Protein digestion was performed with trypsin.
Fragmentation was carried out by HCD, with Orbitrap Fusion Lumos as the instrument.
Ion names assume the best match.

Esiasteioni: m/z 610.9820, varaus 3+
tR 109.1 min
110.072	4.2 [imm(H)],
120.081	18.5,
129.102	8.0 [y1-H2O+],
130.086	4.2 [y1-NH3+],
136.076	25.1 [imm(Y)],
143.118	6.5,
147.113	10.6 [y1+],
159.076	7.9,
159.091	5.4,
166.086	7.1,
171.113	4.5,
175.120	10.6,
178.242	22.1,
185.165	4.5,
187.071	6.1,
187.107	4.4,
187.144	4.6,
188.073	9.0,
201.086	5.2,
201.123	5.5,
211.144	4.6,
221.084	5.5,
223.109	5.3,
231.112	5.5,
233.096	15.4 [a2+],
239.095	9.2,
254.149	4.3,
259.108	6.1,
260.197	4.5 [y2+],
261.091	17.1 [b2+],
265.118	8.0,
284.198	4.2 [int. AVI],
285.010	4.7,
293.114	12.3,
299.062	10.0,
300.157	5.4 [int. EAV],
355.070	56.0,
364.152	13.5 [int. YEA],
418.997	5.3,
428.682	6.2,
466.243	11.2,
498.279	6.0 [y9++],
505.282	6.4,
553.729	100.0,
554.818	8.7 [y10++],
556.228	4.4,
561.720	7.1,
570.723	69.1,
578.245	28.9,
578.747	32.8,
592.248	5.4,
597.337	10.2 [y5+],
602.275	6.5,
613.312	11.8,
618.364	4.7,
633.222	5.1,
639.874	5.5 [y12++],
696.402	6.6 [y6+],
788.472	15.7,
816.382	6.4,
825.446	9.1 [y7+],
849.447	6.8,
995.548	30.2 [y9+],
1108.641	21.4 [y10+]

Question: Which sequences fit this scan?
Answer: MEYEAVIGLEVHAELK
Assignment confidence: confident
Next best: none

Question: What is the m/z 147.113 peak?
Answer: For m/z 147.113, the assignment is y1+: the last residue (K), charge 1+.

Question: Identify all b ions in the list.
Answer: b2.